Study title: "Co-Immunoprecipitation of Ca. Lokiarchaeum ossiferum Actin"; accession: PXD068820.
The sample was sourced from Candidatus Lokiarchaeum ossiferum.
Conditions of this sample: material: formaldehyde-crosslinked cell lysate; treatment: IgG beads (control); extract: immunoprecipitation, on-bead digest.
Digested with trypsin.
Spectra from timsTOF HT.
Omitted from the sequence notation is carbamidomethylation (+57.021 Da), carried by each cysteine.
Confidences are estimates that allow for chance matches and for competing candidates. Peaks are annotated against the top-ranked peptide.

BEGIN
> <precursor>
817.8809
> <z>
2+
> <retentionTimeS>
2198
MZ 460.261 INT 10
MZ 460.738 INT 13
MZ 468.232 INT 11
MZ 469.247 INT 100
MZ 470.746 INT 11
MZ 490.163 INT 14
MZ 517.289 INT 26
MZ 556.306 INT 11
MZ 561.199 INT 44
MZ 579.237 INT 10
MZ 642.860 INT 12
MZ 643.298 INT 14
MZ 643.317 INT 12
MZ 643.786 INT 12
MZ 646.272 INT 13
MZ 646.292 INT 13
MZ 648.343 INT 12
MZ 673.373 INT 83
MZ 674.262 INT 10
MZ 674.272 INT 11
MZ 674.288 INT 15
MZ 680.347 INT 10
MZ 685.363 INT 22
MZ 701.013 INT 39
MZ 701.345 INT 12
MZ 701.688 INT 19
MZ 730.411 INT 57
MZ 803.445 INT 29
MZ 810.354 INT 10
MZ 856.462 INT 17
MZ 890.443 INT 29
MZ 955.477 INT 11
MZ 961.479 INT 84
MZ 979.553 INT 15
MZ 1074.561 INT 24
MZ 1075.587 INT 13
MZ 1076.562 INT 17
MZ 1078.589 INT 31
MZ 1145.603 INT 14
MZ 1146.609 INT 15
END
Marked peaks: y7 at 730.411 | y8 at 890.443 | y9 at 961.479 | y10 at 1074.561 | y11 at 1145.603 | b5 at 490.163 | b6 at 561.199 | b7 at 674.288 | a7 at 646.292 | y11 isotope at 1146.609
Peptide: DMGGEAIACPASITNK
Match probability: 90%
Mods: only the fixed ones
Molecular formula: C66H111N19O25S2
Calculated monoisotopic mass: 1633.7440 Da
Precursor mass error: +2.0 ppm
Share of listed intensity explained: 33%
Bonds covered: 5 of 15
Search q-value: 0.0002
Protein's organism: Candidatus Lokiarchaeum
Precursor neutral mass: 1633.747 Da